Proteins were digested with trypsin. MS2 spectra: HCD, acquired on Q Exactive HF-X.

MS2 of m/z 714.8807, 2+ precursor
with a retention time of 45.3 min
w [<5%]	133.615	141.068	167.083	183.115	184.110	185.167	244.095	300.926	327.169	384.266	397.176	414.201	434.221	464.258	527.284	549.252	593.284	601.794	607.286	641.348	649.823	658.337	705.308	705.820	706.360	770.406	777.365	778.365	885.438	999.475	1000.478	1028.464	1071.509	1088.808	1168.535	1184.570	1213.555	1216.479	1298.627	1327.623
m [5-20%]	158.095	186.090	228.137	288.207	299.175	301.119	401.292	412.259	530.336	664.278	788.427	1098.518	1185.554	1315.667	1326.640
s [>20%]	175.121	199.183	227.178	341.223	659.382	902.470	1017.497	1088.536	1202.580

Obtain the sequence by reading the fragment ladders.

The precursor is at m/z 714.8807, its charge is 2+, and its neutral mass is 1427.747 Da.

Here is the y series, read from the C-terminus and starting from water plus a proton (19.018):
y1 175.121: +156.103 = R
y2 288.207: +113.086 = L/I
y3 401.292: +113.085 = L/I
y4 530.336: +129.044 = E
y5 659.382: +129.046 = E
y6 788.427: +129.045 = E
y7 902.470: +114.043 = N
y8 1017.497: +115.027 = D
y9 1088.536: +71.039 = A
y10 1202.580: +114.044 = N
y11 1315.667: +113.087 = L/I
From the end of the y ladder to the whole peptide (MH+): 113.09 = L/I

Series: b; read from: N-terminus; start: a proton (1.007):
b2 227.178: +226.171 = possibly L/I + L/I
b3 341.223: +114.045 = N
b4 412.259: +71.036 = A
b5 527.284: +115.025 = D
b(n) 1028.464: +501.180 = an unread stretch
Last b ion to whole peptide (MH+, less water): 382.28 = an unread stretch

The matching peptide is ILNADNEEELIR; 1427.726 Da is its calculated mass. The mass differences alone cannot distinguish L from I.

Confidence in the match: 0.99
Fragment assignments: a2 199.183 | y10 1202.580 | y8 1017.497 | b2 227.178 | y9 1088.536 | y7 902.470 | b3 341.223 | y1 175.121 | y5 659.382 | int. NA 186.090 | y1-NH3 158.095 | y10-NH3 1185.554 | y6 788.427 | int. LN 228.137 | y4 530.336 | y3 401.292 | y2 288.207 | y11 1315.667 | int. LNA 299.175 | int. NAD 301.119 | b4 412.259 | y10(2+) 601.794 | y8-NH3 1000.478 | y10-NH3(2+) 593.284 | y11(2+) 658.337 | int. LNAD 414.201 | y10-H2O 1184.570 | p-NH3(2+) 706.360 | y3-NH3 384.266 | y7-NH3 885.438 | b5 527.284 | int. NE 244.095 | y11-NH3(2+) 649.823 | y9-NH3 1071.509 | b9 1028.464